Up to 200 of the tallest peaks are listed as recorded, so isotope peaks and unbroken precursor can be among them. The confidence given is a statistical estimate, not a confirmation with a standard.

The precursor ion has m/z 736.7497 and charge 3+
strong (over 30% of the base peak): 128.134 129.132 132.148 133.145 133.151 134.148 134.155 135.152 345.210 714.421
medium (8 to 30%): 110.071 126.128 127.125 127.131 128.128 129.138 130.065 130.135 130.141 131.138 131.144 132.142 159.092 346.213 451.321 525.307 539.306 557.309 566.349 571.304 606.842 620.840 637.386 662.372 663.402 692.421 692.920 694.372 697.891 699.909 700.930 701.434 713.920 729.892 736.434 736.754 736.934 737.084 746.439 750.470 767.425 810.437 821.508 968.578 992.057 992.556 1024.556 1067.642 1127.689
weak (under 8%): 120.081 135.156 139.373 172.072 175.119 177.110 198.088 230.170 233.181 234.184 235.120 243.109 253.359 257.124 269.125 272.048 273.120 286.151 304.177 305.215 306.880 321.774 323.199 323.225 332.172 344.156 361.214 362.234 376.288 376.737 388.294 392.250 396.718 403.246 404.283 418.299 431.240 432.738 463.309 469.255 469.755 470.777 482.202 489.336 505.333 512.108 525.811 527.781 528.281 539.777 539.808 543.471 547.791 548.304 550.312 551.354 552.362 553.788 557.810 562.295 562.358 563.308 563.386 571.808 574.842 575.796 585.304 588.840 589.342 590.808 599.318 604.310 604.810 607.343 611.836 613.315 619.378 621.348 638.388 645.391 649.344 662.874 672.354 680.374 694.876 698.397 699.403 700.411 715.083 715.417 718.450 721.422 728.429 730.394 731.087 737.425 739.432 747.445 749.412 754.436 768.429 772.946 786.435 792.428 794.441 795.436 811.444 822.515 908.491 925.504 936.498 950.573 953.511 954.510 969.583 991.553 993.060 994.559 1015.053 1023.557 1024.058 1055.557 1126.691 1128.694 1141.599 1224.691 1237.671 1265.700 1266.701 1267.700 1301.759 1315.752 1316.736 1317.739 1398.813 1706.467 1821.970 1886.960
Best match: [TMTpro]-SLGTM[Oxidation]PPHVFAIADK[TMTpro]
Confidence: confident, 99%
Elemental formula: C88[13C]14H164N20[15N]4O27S; Monoisotopic mass: 2207.2270 Da; Precursor error: +0.1 ppm; Bond coverage: 13 of 14; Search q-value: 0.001; Protein: Unconventional myosin-VI (Myo6, Q64331); Residues: 119-133; Organism: Mus musculus; Observed mass: 2207.227 Da; Order taken from the database: P7-H8
What each peak is: 110.071 [imm(H)], 120.081 [imm(F)], 126.128 [reporter], 127.125 [reporter], 127.131 [reporter], 128.128 [reporter], 128.134 [reporter], 129.132 [reporter], 129.138 [reporter], 130.135 [reporter], 130.141 [reporter], 131.138 [reporter], 131.144 [reporter], 132.142 [reporter], 132.148 [reporter], 133.145 [reporter], 133.151 [reporter], 134.148 [reporter], 134.155 [reporter], 135.152 [reporter], 135.156 [reporter], 305.215 [whole tag], 332.172 [int. PPH], 392.250 [b1], 431.240 [int. PPHV], 451.321 [y1], 505.333 [b2], 562.295 [b8-H2O++], 562.358 [b3], 566.349 [y2], 571.304 [b8++], 571.808 [b8++ 13C], 611.836 [b9-H2O++], 619.378 [y3-H2O], 620.840 [b9++], 637.386 [y3], 638.388 [y3 13C], 645.391 [b4-H2O], 649.344 [int. PPHVFA], 663.402 [b4], 694.372 [b10++], 694.876 [b10++ 13C], 699.909 [y10++], 700.411 [y10++ 13C], 715.417 [precursor-CH4SO+++], 729.892 [b11++], 730.394 [b11++ 13C], 736.754 [precursor+++], 737.084 [precursor+++ 13C], 737.425 [precursor+++ 13C2], 746.439 [b5-CH4SO], 747.445 [b5-CH4SO 13C], 750.470 [y4], 786.435 [b12++], 792.428 [b5-H2O], 810.437 [b5], 811.444 [b5 13C], 821.508 [y5], 822.515 [y5 13C], 950.573 [y6-H2O], 968.578 [y6], 969.583 [y6 13C], 1067.642 [y7], 1141.599 [b8], 1301.759 [y9], 1398.813 [y10]

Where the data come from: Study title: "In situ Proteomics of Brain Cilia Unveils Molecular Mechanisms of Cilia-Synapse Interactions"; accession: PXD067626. The sample originates from Mus musculus. Recorded for this sample: extract: streptavidin-enriched biotinylated proteins; fraction: fraction 1. Enzyme: trypsin. Fragmentation method: HCD.